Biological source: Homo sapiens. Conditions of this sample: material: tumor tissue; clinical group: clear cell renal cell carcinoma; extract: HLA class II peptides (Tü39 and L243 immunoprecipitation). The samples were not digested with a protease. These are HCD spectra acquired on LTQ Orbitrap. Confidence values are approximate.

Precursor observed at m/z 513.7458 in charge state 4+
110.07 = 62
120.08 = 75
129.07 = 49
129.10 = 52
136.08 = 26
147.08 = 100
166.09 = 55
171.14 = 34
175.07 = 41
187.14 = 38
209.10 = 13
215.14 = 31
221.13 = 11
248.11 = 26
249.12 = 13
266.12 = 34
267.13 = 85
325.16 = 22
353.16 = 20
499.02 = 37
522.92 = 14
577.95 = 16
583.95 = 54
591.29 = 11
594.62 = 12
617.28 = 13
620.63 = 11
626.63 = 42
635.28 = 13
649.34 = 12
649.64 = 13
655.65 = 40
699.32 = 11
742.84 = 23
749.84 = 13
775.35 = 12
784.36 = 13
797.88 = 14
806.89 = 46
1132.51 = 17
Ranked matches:
- SSGAHGEEGSARMWKTLTF, 0.90
Matched intensity: 67%
Cleavages seen: 7 of 18
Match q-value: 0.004
Assigned peaks:
166.09 → y1
267.13 → y2
649.34 → y11²⁺
806.89 → y14²⁺
583.95 → y15³⁺
626.63 → y17³⁺
655.65 → y18³⁺
175.07 → b2
249.12 → y2-H2O
797.88 → y14-H2O²⁺
147.08 → a2
129.07 → int GA
187.14 → int TL-CO
209.10 → int AH
215.14 → int TL
266.12 → int GAH
353.16 → int SGAH
110.07 → Imm-H
120.08 → Imm-F